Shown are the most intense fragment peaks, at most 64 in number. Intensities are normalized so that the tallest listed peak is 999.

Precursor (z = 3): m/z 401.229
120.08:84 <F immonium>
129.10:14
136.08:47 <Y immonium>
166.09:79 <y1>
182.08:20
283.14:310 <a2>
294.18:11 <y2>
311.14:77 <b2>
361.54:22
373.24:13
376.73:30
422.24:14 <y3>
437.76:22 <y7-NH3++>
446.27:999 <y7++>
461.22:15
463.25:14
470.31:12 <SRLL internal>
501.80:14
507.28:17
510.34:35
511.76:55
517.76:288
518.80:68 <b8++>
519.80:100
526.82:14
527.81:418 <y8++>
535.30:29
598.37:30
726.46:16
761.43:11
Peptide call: FYSRLLQKF (0.99)
Modified residues: none
Theoretical neutral mass: 1200.6655 Da
Matched intensity: 74%
Taxon: Homo sapiens
Residues whose order the peaks leave open: S3-L6

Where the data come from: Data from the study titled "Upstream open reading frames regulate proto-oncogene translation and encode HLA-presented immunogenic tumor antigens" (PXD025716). Biological source: Homo sapiens. The sample: material: CD34-enriched hematopoietic progenitor cells from mobilized blood; clinical group: benign (no hematological malignancy); extract: HLA class I peptides (W6/32 immunoaffinity); method: nano-LC-MS/MS, Orbitrap Fusion Lumos, CID, positive. Digestion enzyme: none used. Fragmentation was carried out by CID.